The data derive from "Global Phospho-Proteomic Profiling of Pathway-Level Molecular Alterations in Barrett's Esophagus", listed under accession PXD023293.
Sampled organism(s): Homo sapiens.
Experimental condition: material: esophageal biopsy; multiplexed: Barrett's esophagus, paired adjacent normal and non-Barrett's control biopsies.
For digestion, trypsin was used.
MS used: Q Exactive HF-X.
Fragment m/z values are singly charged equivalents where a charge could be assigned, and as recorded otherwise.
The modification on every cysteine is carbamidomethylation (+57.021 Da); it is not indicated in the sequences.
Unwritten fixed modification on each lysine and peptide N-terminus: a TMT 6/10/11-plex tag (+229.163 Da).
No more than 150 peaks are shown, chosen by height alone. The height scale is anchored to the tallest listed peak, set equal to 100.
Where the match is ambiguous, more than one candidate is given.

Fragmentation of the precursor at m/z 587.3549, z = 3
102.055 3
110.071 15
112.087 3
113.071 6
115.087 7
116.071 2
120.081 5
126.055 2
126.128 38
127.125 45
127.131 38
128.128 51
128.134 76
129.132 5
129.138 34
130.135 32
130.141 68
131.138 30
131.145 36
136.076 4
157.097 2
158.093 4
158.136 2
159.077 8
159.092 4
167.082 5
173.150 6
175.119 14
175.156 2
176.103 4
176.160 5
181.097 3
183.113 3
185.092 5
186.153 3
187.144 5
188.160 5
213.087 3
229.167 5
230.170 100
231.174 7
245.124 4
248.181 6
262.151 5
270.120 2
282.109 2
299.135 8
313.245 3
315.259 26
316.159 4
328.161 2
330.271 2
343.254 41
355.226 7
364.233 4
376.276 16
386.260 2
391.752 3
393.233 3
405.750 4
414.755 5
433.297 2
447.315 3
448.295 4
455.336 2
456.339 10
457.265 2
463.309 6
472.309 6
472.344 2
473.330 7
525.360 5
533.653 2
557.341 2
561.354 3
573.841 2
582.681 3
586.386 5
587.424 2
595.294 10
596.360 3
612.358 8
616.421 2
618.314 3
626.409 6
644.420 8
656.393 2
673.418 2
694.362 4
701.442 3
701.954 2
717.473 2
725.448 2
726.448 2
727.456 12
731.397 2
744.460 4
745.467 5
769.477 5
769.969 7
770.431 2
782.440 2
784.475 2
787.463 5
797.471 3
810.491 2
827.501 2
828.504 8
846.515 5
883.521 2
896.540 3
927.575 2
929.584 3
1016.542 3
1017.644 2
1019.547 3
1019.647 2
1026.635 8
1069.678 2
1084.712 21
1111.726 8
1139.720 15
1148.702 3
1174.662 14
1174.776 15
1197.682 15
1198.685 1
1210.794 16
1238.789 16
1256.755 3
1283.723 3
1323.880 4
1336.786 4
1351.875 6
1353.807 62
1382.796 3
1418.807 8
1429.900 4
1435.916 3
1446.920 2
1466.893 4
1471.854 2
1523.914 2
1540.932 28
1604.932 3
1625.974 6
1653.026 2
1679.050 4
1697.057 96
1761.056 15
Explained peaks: y1 +R = 175.12, y2 +S = 262.15, y8 = 1148.70, b1 +L = 343.25, b4 +PGD = 612.36, b6 +KG = 1026.64, b7 +L = 1139.72, b8 +V = 1238.79, b9 +L = 1351.88, y1-NH3 = 158.09, y2-NH3 = 245.12, y5-CH4SO = 557.34, y8-CH4SO = 1084.71, y10-CH4SO = 1256.76, y11-CH4SO = 1353.81, b7-H2O 2+ = 561.35, b11-H2O 2+ = 784.48, a1 = 315.26, a7 = 1111.73, a8 = 1210.79, a9 = 1323.88, immonium R-NH3 = 112.09, whole tag = 230.17, reporter ion = 126.13, reporter ion = 127.13, reporter ion = 127.13, reporter ion = 128.13, reporter ion = 128.13, reporter ion = 129.13, reporter ion = 129.14, reporter ion = 130.14, reporter ion = 130.14, reporter ion = 131.14, reporter ion = 131.15, whole tag isotope = 231.17
Peptide: LPGDKGLVLM(ox)SR [0.99]
Precursor error: -0.2 ppm
Share of listed intensity explained: 58%
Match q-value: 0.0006
From protein: Calnexin (CANX, P27824)
Position in protein: 114-125
Order not fixed by the main ion series: P2-D4, K5-G6